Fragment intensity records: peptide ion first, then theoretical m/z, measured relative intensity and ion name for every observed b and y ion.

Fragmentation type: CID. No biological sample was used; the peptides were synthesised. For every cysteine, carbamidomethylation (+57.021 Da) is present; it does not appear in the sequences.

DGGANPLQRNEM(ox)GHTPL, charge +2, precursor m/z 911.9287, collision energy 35
330.202 20 y(3)
625.294 10 b(7)
671.318 30 y(6)
704.854 50 y(12)^2
747.331 310 b(14)^2
753.353 40 b(8)
761.875 80 y(13)^2
797.855 999 b(15)^2
800.361 20 y(7)
825.904 30 y(15)^2
846.381 90 b(16)^2
854.415 549 y(16)^2
1023.497 20 b(10)
1070.505 30 y(9)
1152.539 90 b(11)
1198.563 10 y(10)
1299.575 40 b(12)
1356.596 30 b(13)
1408.700 10 y(12)
1493.655 60 b(14)
1594.703 20 b(15)

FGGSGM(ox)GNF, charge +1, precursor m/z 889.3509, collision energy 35
280.129 20 y(2)
337.151 40 y(3)
349.151 60 b(4)
406.172 60 b(5)
484.186 200 y(4)
541.208 370 y(5)
553.208 340 b(6)
610.229 140 b(7)
628.240 270 y(6)
685.261 859 y(7)
724.272 999 b(8)
742.282 330 y(8)

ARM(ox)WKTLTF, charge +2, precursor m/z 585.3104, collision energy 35
267.134 642 y(2)
375.181 143 b(3)
395.705 214 b(6)^2
452.247 500 b(7)^2
471.741 143 y(7)^2
481.266 285 y(4)
502.771 999 b(8)^2
549.792 143 y(8)^2
561.260 428 b(4)
689.355 714 b(5)
790.403 357 b(6)
795.440 71 y(6)
903.487 571 b(7)

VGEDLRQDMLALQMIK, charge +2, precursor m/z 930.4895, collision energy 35
391.237 80 y(3)
401.167 30 b(4)
457.222 20 b(8)^2
474.274 30 y(8)^2
514.251 40 b(5)
519.296 80 y(4)
522.743 40 b(9)^2
531.788 20 y(9)^2
579.285 30 b(10)^2
595.817 30 y(10)^2
614.803 170 b(11)^2
632.380 130 y(5)
670.352 120 b(6)
671.345 220 b(12)^2
673.868 40 y(11)^2
703.417 140 y(6)
730.410 999 y(12)^2
735.375 290 b(13)^2
787.923 170 y(13)^2
798.410 90 b(7)
800.895 300 b(14)^2
816.501 150 y(7)
852.445 80 y(14)^2
857.437 110 b(15)^2
880.955 100 y(15)^2
913.437 929 b(8)
947.542 190 y(8)
1044.478 140 b(9)
1062.569 50 y(9)
1157.562 200 b(10)
1190.627 40 y(10)
1228.599 250 b(11)
1341.683 210 b(12)
1469.742 160 b(13)
1600.782 110 b(14)
1703.882 20 y(14)
1713.866 100 b(15)

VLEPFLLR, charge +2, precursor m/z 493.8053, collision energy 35
175.119 40 y(1)
213.160 430 b(2)
288.203 100 y(2)
323.208 40 y(5)^2
342.202 340 b(3)
387.729 130 y(6)^2
401.287 20 y(3)
444.271 30 y(7)^2
548.355 20 y(4)
645.408 999 y(5)
699.408 20 b(6)
774.451 729 y(6)
812.492 20 b(7)
887.535 20 y(7)

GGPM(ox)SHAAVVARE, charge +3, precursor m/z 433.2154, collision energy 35
148.060 92 y(1)
237.637 46 y(4)^2
287.171 46 y(5)^2
292.118 23 b(6)^2
304.162 23 y(2)
327.637 46 b(7)^2
358.208 11 y(7)^2
359.138 34 b(4)
363.155 172 b(8)^2
375.199 207 y(3)
412.690 230 b(9)^2
426.738 23 y(8)^2
462.224 172 b(10)^2
470.254 57 y(9)^2
474.267 299 y(4)
543.772 80 y(10)^2
573.336 149 y(5)
575.793 999 b(12)^2
583.229 34 b(6)
592.298 322 y(11)^2
644.373 57 y(6)
715.410 11 y(7)
725.304 46 b(8)
824.372 34 b(9)

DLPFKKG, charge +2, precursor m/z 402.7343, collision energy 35
204.134 70 y(2)
229.118 180 b(2)
240.152 30 y(4)^2
288.679 779 y(5)^2
301.171 10 b(5)^2
326.171 10 b(3)
332.229 30 y(3)
345.221 490 y(6)^2
365.218 290 b(6)^2
473.239 10 b(4)
479.298 70 y(4)
576.350 999 y(5)
601.334 40 b(5)
729.429 20 b(6)

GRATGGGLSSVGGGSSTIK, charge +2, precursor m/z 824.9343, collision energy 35
260.197 20 y(2)
285.167 10 b(3)
361.245 20 y(3)
386.215 80 b(4)
443.236 30 b(5)
448.277 40 y(4)
472.251 20 b(11)^2
500.258 10 b(6)
535.309 50 y(5)
557.279 20 b(7)
557.784 20 b(14)^2
575.309 10 y(13)^2
592.330 90 y(6)
601.300 20 b(15)^2
632.331 70 y(15)^2
644.816 40 b(16)^2
649.352 170 y(7)
670.363 110 b(8)
682.854 30 y(16)^2
695.339 40 b(17)^2
706.373 529 y(8)
718.373 120 y(17)^2
751.882 170 b(18)^2
757.395 130 b(9)
796.424 999 y(18)^2
805.441 180 y(9)
844.427 50 b(10)
892.473 220 y(10)
943.496 140 b(11)
979.505 390 y(11)
1000.517 60 b(12)
1057.538 50 b(13)
1092.589 80 y(12)
1114.560 50 b(14)
1149.611 120 y(13)
1201.592 30 b(15)
1206.632 130 y(14)
1263.654 440 y(15)
1288.624 20 b(16)
1389.672 20 b(17)
1502.756 70 b(18)

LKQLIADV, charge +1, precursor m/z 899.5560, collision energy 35
370.245 110 b(3)
417.234 10 y(4)
483.329 340 b(4)
530.318 30 y(5)
596.413 869 b(5)
658.377 130 y(6)
667.450 879 b(6)
782.477 999 b(7)
786.472 30 y(7)

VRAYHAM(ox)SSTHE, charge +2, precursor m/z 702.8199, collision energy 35
285.119 266 y(2)
490.277 266 b(4)
510.240 133 b(9)^2
560.231 133 y(5)
560.764 67 b(10)^2
627.336 333 b(5)
629.293 999 b(11)^2
653.286 333 y(11)^2
778.304 200 y(7)
845.409 266 b(7)
915.362 133 y(8)
932.441 67 b(8)
1019.473 200 b(9)
1120.520 599 b(10)

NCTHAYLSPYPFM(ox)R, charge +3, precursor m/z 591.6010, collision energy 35
275.081 20 b(2)
283.641 110 y(4)^2
365.173 30 y(5)^2
374.148 10 b(6)^2
376.129 10 b(3)
413.699 999 y(6)^2
430.690 70 b(7)^2
457.215 290 y(7)^2
469.223 40 y(3)
474.206 400 b(8)^2
513.187 150 b(4)
522.732 160 b(9)^2
566.276 579 y(4)
584.225 80 b(5)
595.289 40 y(9)^2
604.264 180 b(10)^2
652.790 20 b(11)^2
699.337 10 y(11)^2
726.324 30 b(12)^2
729.339 100 y(5)
747.288 90 b(6)
749.861 50 y(12)^2
799.842 20 b(13)^2
826.392 430 y(6)
829.876 10 y(13)^2
860.372 150 b(7)
913.424 70 y(7)
947.404 420 b(8)
1207.520 30 b(10)

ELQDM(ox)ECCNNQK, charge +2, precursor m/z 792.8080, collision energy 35
275.171 80 y(2)
371.193 40 b(3)
389.214 230 y(3)
486.219 130 b(4)
503.257 350 y(4)
550.202 40 y(8)^2
607.715 180 y(9)^2
633.255 100 b(5)
663.288 789 y(5)
671.745 999 y(10)^2
728.287 50 y(11)^2
762.297 200 b(6)
823.319 839 y(6)
922.328 120 b(7)
952.361 629 y(7)
1082.359 170 b(8)
1099.396 350 y(8)
1196.402 160 b(9)
1214.423 679 y(9)
1310.445 70 b(10)
1342.482 40 y(10)
1438.503 110 b(11)

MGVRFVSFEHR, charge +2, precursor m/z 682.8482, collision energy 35
288.138 20 b(3)
296.157 10 b(5)^2
312.178 430 y(2)
387.698 10 y(6)^2
441.220 30 y(3)
444.239 70 b(4)
527.263 20 b(9)^2
539.283 10 y(8)^2
588.289 60 y(4)
591.307 40 b(5)
595.792 80 b(10)^2
617.328 40 y(10)^2
675.321 110 y(5)
690.376 30 b(6)
774.389 80 y(6)
777.408 20 b(7)
921.458 180 y(7)
924.476 80 b(8)
1053.519 999 b(9)
1190.578 290 b(10)